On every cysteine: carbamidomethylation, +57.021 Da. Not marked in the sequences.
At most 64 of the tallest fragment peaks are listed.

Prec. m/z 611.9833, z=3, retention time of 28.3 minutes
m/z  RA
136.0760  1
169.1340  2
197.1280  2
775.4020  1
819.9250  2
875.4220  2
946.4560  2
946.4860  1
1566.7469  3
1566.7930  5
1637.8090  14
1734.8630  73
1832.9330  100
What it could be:
  VPAGSTVYLANQDNKEK	90%
Modified residues: none; Matched intensity: 46%; Observed mass: 1832.928 Da
Ion assignments: y16 (1734.8630), y15 (1637.8090), b2 (197.1280), y8 (946.4560), y7 (875.4220), a2 (169.1340), b8 (775.4020), imm Y (136.0760)

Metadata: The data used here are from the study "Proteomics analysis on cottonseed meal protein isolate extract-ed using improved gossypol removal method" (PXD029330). Sampled organism(s): Gossypium hirsutum. The study developed an alkaline extraction with an acidified ethanol gossypol-removal step to make a cottonseed meal protein isolate fit for human food. Label-free shotgun proteomics compared the isolate before and after gossypol removal, with three biological replicates each. Digestibility fractions from an in vitro pepsin and trypsin/chymotrypsin assay were also profiled. Conditions of this sample: material: cottonseed meal protein isolate; treatment: gossypol removal (phosphoric acid in ethanol). Digested with trypsin. Recorded on TripleTOF 6600.